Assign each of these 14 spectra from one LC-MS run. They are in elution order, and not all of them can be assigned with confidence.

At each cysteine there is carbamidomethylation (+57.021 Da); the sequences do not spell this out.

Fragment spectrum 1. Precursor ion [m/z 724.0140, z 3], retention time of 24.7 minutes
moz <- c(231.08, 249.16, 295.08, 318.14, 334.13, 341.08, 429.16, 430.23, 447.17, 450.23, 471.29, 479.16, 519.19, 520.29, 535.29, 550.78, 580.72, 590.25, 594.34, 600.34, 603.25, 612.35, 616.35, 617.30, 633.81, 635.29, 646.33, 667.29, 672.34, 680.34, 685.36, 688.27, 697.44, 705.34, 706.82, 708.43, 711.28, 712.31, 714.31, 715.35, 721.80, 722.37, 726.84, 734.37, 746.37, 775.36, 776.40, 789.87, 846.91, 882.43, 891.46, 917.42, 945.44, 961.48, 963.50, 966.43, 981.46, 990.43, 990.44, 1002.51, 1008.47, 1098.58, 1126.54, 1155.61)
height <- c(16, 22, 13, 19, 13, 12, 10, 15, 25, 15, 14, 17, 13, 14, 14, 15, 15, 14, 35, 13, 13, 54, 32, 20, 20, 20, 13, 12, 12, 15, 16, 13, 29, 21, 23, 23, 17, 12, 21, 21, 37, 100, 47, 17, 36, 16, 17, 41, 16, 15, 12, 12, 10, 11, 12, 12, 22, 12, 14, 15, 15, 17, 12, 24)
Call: YGVSANSPQPQVVHNSSDAGR
Est. probability: 90%
Calculated mass: 2169.0199 Da; Share of listed intensity explained: 11%; Backbone bonds with an ion: 5 of 20
Peak annotations:
789.87,b15++
746.37,y14++
633.81,y12++
846.91,y16++
882.43,y17++
917.42,y18-NH3++

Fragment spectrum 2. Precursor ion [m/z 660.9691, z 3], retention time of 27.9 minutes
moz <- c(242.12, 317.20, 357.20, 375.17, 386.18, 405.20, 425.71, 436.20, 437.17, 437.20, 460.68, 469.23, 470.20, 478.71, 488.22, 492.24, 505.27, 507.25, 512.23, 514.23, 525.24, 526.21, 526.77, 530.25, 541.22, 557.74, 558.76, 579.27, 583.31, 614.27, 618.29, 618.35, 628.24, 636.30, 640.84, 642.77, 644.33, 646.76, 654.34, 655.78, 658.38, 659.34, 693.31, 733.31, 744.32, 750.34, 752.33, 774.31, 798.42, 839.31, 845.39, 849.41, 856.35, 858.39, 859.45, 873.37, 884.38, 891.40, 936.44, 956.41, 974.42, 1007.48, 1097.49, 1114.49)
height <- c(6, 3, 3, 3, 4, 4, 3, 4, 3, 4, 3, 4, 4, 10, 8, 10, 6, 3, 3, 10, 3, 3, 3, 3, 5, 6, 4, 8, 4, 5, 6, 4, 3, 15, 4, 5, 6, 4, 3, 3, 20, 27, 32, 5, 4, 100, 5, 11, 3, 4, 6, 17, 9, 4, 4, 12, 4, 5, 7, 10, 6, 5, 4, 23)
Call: MVGENNEVTASVGGGSSGNSK
Est. probability: 99%
Calculated mass: 1979.8854 Da; Share of listed intensity explained: 54%; Backbone bonds with an ion: 11 of 20
Peak annotations:
750.34,y9
693.31,y8
1114.49,b11-H2O
849.41,y10
636.30,y7
873.37,b8
774.31,b7
956.41,b9-H2O
492.24,y5
856.35,b8-NH3
579.27,y6
936.44,y11
974.42,b9
618.29,y7-H2O
1007.48,y12
733.31,y9-NH3
405.20,y4
628.24,b6-NH3

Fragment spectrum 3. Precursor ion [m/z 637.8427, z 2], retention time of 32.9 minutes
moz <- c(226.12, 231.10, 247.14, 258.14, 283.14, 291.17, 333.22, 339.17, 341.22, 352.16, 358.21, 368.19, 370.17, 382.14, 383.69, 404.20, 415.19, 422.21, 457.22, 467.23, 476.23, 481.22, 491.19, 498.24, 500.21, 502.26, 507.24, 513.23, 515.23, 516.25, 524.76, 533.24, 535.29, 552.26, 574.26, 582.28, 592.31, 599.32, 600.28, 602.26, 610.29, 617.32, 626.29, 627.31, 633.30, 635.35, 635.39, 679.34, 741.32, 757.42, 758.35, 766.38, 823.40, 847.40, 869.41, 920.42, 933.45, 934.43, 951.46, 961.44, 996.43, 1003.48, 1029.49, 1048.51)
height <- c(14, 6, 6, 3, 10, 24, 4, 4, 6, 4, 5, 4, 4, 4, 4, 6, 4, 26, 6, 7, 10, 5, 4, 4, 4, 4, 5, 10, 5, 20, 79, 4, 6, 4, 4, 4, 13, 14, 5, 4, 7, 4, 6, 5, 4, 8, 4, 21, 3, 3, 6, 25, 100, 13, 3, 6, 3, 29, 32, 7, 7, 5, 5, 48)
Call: LLPQGSSGIMSGK
Est. probability: 99%
Calculated mass: 1273.6700 Da; Share of listed intensity explained: 68%; Backbone bonds with an ion: 9 of 12
Peak annotations:
823.40,y9
524.76,y11++
1048.51,y11
951.46,y10
934.43,y10-NH3
422.21,y4
766.38,y8
291.17,y3
679.34,y7
516.25,y11-NH3++
226.12,int. PQ
592.31,y6
283.14,int. PQG
476.23,y10++
467.23,y10-H2O++
535.29,y5
404.20,y4-H2O
370.17,int. PQGS
383.69,y8++
933.45,y10-H2O
258.14,int. SGI

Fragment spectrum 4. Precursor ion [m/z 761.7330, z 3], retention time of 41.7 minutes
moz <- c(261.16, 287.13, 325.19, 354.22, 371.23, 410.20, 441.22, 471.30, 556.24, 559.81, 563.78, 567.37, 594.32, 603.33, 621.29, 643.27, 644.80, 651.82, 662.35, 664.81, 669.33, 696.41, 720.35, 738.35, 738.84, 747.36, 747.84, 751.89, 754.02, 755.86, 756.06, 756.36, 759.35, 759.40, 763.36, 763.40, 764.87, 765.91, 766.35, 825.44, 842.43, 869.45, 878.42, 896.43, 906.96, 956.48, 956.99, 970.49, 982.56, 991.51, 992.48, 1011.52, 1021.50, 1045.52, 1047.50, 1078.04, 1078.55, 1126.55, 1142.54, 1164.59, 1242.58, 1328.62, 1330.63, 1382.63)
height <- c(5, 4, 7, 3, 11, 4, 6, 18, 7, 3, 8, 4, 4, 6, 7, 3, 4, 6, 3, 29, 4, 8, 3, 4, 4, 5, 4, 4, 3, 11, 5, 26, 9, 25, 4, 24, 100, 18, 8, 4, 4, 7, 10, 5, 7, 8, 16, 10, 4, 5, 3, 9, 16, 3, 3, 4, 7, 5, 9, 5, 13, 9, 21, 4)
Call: KIEPITALDHSSIDYEPINK
Est. probability: 99%
Calculated mass: 2282.1794 Da; Share of listed intensity explained: 26%; Backbone bonds with an ion: 12 of 19
Peak annotations:
763.40,y6
471.30,y4
1021.50,y18++
956.99,y17++
371.23,b3
878.42,y7
906.96,b16++
1078.55,y9
603.33,b11++
651.82,y11++
756.06,p-NH3+++
991.51,y8
261.16,y2
842.43,b15++
1078.04,y19++
751.89,b14-H2O++
594.32,b11-H2O++
559.81,b10++

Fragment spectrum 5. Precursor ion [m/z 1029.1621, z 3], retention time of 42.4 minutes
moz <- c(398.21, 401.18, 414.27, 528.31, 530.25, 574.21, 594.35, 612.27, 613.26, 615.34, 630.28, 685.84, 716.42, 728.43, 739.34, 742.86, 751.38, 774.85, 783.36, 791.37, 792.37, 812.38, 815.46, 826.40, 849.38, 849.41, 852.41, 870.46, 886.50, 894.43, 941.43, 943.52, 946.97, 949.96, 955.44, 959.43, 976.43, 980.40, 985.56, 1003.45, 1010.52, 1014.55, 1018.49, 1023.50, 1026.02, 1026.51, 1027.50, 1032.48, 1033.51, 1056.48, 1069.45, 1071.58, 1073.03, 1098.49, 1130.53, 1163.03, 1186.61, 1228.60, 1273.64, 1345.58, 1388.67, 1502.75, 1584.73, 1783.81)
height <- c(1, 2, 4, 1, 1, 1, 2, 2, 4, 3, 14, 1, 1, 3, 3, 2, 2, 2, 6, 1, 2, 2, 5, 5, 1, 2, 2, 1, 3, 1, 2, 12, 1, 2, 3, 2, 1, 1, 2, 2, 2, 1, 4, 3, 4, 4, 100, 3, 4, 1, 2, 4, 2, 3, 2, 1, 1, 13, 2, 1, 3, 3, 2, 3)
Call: ASQNTQPVDNSQQSVIDSDGAGASISNGPLK
Est. probability: 99%
Calculated mass: 3084.4596 Da; Share of listed intensity explained: 34%; Backbone bonds with an ion: 17 of 30
Peak annotations:
630.28,b6
1228.60,y25++
943.52,y10
826.40,b8
815.46,y8
613.26,b6-NH3
1071.58,y12
414.27,y4
728.43,y7
1388.67,y15
886.50,y9
615.34,y6
1584.73,b15
751.38,y16++
941.43,b9
1130.53,y23++
1273.64,y14
612.27,b6-H2O
1073.03,y22++
401.18,b4
742.86,y16-NH3++
1014.55,y11
528.31,y5
685.84,y15-H2O++
1186.61,y13

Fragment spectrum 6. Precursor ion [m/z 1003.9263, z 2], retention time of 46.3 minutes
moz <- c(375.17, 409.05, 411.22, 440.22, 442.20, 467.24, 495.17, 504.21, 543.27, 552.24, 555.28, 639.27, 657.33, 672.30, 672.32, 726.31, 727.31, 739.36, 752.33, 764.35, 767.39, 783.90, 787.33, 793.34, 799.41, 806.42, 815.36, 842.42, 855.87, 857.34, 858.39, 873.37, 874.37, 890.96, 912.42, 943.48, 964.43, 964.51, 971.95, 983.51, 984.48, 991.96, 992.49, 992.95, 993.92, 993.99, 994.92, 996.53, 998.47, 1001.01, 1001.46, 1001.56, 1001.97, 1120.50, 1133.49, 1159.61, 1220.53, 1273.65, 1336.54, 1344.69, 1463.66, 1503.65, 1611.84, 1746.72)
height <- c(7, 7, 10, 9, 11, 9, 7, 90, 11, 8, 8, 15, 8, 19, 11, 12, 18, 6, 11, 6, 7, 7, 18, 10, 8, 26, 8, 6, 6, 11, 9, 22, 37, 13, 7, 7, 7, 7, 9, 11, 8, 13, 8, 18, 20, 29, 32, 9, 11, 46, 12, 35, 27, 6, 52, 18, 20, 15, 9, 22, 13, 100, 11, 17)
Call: IM[+15.9949]NEPADSPYFSSDDFR
Est. probability: 99%
Calculated mass: 2005.8364 Da; Share of listed intensity explained: 45%; Backbone bonds with an ion: 10 of 16
Peak annotations:
1503.65,y13
504.21,b4
1133.49,y9
874.37,b8
994.92,p-H2O++
873.37,y7
1220.53,y10
672.30,b6
787.33,b7
1746.72,y15
639.27,y5
726.31,y6
752.33,y13++
857.34,b8-NH3
440.22,b4-CH4SO
552.24,y4
375.17,b3

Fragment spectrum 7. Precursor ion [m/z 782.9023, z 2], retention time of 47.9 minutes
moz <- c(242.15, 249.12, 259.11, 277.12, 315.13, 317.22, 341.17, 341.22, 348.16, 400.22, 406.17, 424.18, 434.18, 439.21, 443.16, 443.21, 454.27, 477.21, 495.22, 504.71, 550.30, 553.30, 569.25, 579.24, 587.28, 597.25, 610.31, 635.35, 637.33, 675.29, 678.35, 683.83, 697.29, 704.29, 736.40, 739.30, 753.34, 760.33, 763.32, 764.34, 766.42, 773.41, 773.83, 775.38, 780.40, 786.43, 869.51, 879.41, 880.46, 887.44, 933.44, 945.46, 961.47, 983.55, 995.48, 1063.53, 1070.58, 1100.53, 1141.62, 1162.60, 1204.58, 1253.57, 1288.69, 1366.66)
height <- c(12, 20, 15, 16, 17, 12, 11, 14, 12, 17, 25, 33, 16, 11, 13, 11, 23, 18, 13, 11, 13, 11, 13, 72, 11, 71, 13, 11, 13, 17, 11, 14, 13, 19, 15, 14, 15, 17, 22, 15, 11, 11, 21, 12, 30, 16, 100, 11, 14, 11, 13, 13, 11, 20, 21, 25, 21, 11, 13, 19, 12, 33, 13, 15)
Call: EFFASNPDQVIVAK
Est. probability: 90%
Calculated mass: 1563.7933 Da; Share of listed intensity explained: 29%; Backbone bonds with an ion: 6 of 13
Peak annotations:
869.51,y8
424.18,b3
406.17,b3-H2O
1070.58,y10
249.12,a2
983.55,y9
477.21,b4-H2O
277.12,b2
259.11,b2-H2O
341.22,int. QVI
495.22,b4
1141.62,y11
1288.69,y12
317.22,y3
553.30,int. PDQVI

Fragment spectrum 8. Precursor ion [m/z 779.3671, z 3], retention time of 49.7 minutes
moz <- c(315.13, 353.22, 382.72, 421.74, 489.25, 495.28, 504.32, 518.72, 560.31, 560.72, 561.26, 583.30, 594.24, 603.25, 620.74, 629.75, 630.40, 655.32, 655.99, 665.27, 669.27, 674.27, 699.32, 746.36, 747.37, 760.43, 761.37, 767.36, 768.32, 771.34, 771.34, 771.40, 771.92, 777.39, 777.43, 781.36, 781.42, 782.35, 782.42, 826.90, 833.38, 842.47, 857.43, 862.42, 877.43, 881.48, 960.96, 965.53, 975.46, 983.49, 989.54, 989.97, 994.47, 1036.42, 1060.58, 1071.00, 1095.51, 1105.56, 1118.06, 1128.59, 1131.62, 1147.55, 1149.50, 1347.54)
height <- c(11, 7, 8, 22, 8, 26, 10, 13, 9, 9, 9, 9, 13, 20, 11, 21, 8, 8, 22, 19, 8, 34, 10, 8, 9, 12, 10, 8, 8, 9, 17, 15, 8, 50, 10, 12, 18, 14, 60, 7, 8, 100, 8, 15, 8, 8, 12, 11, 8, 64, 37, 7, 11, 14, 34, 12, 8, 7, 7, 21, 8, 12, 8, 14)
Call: EVSHM[+15.9949]CPFNSAAFPDSLAIAR
Est. probability: 90%
Calculated mass: 2335.0725 Da; Share of listed intensity explained: 35%; Backbone bonds with an ion: 5 of 20
Peak annotations:
842.47,y8
989.54,y9
674.27,b12++
1060.58,y10
495.28,y9++
421.74,y8++
629.75,b11-H2O++
603.25,b10++
665.27,b12-H2O++
1347.54,b12
594.24,b10-H2O++
1095.51,y20-NH3++
630.40,y6
1131.62,y11

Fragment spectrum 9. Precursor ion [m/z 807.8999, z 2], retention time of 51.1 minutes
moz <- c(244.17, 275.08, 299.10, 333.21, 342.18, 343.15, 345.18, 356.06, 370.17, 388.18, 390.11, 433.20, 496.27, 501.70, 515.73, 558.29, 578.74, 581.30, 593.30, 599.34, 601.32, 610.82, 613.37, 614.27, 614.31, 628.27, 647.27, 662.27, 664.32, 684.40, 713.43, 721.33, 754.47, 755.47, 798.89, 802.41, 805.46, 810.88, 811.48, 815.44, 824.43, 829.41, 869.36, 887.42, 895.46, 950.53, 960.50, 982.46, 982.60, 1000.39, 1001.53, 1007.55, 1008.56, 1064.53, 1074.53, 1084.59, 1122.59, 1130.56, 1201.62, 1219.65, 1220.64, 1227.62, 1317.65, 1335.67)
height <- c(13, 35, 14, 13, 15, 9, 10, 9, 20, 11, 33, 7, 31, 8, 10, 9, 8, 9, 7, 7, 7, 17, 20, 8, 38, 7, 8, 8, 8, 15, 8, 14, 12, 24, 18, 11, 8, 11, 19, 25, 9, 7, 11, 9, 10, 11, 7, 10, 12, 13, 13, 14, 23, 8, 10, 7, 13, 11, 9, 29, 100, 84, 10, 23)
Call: SAAGTPEWMAPEVLR
Est. probability: 90%
Calculated mass: 1613.7872 Da; Share of listed intensity explained: 26%; Backbone bonds with an ion: 6 of 14
Peak annotations:
1227.62,y10
614.31,y10++
815.44,y7
370.17,b5-H2O
613.37,y5
798.89,p-H2O++
684.40,y6
1001.53,y8
388.18,b5
1130.56,y9
614.27,b7

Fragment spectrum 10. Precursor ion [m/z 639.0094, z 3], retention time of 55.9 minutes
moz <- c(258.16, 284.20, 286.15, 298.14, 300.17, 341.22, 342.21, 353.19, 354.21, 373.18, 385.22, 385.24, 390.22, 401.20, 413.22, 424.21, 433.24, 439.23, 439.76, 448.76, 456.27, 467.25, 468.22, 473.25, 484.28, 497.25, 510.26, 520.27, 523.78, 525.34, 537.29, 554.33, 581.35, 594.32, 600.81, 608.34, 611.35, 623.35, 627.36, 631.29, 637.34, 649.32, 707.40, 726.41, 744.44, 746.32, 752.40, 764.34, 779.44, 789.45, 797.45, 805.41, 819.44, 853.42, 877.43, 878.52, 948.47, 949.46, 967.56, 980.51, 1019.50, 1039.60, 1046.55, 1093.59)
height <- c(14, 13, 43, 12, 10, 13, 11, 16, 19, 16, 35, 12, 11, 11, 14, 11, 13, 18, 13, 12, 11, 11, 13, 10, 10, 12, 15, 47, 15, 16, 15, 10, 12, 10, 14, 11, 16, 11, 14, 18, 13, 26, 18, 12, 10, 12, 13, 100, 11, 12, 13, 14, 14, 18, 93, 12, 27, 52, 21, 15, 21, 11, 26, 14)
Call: GIIQLGAATAAALDESQSAK
Est. probability: 90%
Calculated mass: 1914.0058 Da; Share of listed intensity explained: 33%; Backbone bonds with an ion: 9 of 19
Peak annotations:
764.34,y7
877.43,y8
520.27,y5
948.47,y9
649.32,y6
1019.50,y10
967.56,b11
525.34,b5
284.20,b3
433.24,y4
878.52,b10-H2O
Further peaks fit a co-eluting peptide: LALDLEIATYR/2 at m/z 639.36, with y3 439.23, y5 623.35, y8 980.51, y9 1093.59

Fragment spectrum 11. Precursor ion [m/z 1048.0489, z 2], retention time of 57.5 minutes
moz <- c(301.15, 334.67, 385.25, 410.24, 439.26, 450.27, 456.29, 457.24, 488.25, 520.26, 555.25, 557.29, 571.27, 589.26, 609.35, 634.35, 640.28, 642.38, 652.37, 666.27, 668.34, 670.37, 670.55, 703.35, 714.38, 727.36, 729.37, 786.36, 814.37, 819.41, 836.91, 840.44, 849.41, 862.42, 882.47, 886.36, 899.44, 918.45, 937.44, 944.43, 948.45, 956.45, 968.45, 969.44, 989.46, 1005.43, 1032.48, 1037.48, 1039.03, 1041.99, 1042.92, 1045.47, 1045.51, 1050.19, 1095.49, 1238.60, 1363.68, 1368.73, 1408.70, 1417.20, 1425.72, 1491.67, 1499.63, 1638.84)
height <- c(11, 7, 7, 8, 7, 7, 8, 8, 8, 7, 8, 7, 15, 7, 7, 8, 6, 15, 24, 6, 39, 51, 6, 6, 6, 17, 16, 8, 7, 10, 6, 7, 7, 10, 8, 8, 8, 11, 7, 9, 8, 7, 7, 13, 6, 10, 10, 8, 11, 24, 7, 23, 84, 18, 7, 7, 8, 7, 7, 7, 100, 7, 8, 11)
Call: ELGGVTLPSTNSVLGVYSSSK
Est. probability: 90%
Calculated mass: 2094.0845 Da; Share of listed intensity explained: 32%; Backbone bonds with an ion: 5 of 20
Peak annotations:
1425.72,y14
670.37,b7
652.37,b7-H2O
727.36,y7
642.38,a7
571.27,y5
1039.03,p-H2O++
301.15,int. NSV
1408.70,y14-NH3
1368.73,b14
840.44,y8
557.29,b6

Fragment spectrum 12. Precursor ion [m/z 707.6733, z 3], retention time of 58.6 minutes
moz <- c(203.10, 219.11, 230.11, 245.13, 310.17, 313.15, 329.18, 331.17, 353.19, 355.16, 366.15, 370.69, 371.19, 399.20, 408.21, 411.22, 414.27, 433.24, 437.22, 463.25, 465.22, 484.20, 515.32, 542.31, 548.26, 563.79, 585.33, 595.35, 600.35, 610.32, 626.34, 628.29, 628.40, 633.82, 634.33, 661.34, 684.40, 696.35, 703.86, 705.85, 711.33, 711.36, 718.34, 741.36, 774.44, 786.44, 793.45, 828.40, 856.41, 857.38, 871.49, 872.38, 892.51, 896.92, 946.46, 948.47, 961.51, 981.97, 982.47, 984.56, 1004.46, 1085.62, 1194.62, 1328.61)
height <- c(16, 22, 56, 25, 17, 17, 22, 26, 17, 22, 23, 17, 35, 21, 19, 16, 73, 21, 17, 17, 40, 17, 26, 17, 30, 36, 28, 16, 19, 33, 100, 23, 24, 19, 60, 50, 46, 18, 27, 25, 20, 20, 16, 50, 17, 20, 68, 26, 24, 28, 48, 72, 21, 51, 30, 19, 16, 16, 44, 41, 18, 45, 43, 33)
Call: SAAVGGNHVPDLFDMFGSTAK
Est. probability: 90%
Calculated mass: 2119.9997 Da; Share of listed intensity explained: 19%; Backbone bonds with an ion: 7 of 20
Peak annotations:
230.11,b3
896.92,y17++
741.36,y7
371.19,y7++
610.32,y6
1328.61,y12
946.46,y18++
329.18,b4
463.25,y5
437.22,b10-NH3++
981.97,y19++

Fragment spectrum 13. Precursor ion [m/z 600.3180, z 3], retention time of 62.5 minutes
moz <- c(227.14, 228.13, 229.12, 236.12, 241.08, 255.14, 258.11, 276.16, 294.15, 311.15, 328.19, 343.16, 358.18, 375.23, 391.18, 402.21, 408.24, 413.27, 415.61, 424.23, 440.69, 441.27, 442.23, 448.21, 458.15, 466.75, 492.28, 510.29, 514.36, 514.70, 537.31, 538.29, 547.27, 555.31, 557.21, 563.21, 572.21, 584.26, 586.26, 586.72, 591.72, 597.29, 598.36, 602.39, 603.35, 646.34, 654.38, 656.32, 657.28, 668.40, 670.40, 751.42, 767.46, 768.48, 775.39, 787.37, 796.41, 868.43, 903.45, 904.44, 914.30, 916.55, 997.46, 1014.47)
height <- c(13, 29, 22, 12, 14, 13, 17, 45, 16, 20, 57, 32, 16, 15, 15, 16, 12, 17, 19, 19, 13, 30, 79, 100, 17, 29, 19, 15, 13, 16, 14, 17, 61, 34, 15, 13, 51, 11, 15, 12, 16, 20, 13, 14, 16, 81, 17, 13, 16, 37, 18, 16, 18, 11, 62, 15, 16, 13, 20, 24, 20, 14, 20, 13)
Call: NIDVLLVEQEVVGDEK
Est. probability: 99%
Calculated mass: 1797.9360 Da; Share of listed intensity explained: 52%; Backbone bonds with an ion: 13 of 15
Peak annotations:
448.21,y4
646.34,y6
442.23,b4
775.39,y7
547.27,y5
328.19,int. IDV
276.16,y2
668.40,b6
555.31,b5
343.16,b3
441.27,int. IDVL
228.13,b2
229.12,int. ID
903.45,y8
767.46,b7
258.11,int. EQ
538.29,b5-NH3
391.18,y3
537.31,b5-H2O
1014.47,y9-H2O

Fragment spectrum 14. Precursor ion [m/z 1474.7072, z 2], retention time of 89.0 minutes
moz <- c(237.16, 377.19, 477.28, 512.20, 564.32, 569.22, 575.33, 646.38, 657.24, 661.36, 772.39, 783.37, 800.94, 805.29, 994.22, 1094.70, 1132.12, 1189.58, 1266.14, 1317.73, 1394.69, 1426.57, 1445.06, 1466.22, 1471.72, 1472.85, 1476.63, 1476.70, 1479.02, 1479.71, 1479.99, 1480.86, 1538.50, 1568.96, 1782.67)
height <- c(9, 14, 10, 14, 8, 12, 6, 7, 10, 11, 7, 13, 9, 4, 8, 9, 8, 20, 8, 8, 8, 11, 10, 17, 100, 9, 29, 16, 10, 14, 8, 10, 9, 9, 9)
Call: [-17.0265]-QWVDTAVSTENLVQGFDQETAAVVMAR
Est. probability: 60%
Peak annotations:
512.20,b4
377.19,y3
783.37,b7
1394.69,y13
646.38,y6
575.33,y5

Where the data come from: The analysed material came from Arabidopsis thaliana. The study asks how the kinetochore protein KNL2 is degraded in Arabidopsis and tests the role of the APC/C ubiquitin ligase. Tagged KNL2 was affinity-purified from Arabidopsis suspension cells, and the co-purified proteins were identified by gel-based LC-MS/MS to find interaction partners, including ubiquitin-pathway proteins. Experimental condition: extract: IgG bead affinity purification, in-gel tryptic digest. Enzymatic digestion was performed using trypsin. Instrument | maXis.